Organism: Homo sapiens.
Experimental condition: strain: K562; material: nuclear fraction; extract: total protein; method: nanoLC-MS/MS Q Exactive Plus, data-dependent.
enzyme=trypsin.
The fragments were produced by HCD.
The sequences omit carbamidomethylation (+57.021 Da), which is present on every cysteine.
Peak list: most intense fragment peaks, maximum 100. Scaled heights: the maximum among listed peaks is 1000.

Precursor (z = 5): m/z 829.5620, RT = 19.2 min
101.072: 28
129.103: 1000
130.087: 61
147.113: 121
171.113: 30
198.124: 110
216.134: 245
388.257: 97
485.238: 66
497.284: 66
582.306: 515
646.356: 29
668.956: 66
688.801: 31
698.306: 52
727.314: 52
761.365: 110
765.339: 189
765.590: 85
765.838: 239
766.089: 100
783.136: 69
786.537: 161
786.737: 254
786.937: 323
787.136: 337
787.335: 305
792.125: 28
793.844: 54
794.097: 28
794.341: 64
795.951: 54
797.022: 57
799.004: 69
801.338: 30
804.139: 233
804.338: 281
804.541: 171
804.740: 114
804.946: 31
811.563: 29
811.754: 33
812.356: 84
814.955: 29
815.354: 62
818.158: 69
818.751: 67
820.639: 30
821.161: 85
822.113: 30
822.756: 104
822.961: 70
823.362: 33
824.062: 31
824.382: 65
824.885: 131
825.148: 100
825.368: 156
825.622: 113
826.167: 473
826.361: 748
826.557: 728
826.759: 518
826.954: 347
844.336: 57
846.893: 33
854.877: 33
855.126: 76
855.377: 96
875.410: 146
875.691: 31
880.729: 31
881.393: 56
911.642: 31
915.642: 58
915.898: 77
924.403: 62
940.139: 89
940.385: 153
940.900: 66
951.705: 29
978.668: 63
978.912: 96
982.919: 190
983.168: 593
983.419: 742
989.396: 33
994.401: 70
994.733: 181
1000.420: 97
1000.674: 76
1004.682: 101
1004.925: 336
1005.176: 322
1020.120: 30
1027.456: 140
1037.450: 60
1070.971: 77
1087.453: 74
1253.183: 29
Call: KSPGDEDDKDCKEEENKSSSEGGDAGNDTRNTTSDLQK
Reliability: 0.90
Modifications: only the fixed ones
Molecular formula: C160H259N51O76S
Calculated monoisotopic mass: 4142.7690 Da
Precursor mass error: +1.1 ppm
Intensity explained: 45%
Cleavages seen: 11 of 37
Protein match: Hepatoma-derived growth factor-related protein 3 (HDGFL3, Q9Y3E1)
Protein positions: 161-198
Peak assignments: y1 +K 147.113, y3 +LQ 388.257, y10++ 582.306, y16++ 846.893, y17++ +G 875.410, y25+++ 880.729, y36^5 786.537, b2 +KS 216.134, b5 +PGD 485.238, b8 +EDD 844.336, b10 +KD 1087.453, b17+++ 668.956, b21+++ 799.004, b28+++ 994.401, y1-H2O 129.103, y1-NH3 130.087, b2-H2O 198.124, b18-H2O++ 1037.450, precursor-NH3^5 826.167, Imm-Q 101.072, y36^5 isotope 786.737, y36^5 2nd isotope 786.937, y36^5 3rd isotope 787.136, precursor-NH3^5 isotope 826.361, precursor-NH3^5 2nd isotope 826.557, precursor-NH3^5 3rd isotope 826.759, b28+++ isotope 994.733